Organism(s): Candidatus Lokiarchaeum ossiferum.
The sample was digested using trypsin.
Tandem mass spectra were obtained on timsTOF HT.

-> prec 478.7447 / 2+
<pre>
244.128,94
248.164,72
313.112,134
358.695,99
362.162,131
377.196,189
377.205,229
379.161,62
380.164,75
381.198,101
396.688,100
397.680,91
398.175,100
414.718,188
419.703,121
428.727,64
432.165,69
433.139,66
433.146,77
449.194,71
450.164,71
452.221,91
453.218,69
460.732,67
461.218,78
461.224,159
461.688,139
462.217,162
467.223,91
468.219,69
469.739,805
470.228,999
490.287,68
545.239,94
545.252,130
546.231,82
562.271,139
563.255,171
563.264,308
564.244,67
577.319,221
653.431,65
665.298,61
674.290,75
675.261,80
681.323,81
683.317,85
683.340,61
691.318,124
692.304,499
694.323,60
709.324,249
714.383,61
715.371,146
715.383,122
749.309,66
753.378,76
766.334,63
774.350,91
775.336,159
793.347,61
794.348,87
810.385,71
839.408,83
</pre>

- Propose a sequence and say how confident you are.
  QNHSIETK (prob. 0.99)

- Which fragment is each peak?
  {"y2+": 248.16, "b3-H2O+": 362.16, "y3+": 377.21, "b3+": 380.16, "b7-H2O++": 396.69, "y7++": 414.72, "b4-H2O+": 449.19, "b4-NH3+": 450.16, "prec-H2O++": 469.74, "prec-NH3++": 470.23, "y4+": 490.29, "b5-H2O+": 562.27, "b5-NH3+": 563.26, "y5+": 577.32, "b6-H2O+": 691.32, "b6-NH3+": 692.30, "b6+": 709.32, "y6+": 714.38, "b7-NH3+": 793.35, "b7+": 810.39}

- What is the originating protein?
  Uncharacterized protein (NEF87_000605, A0ABY6HLE5), residues 163 to 170.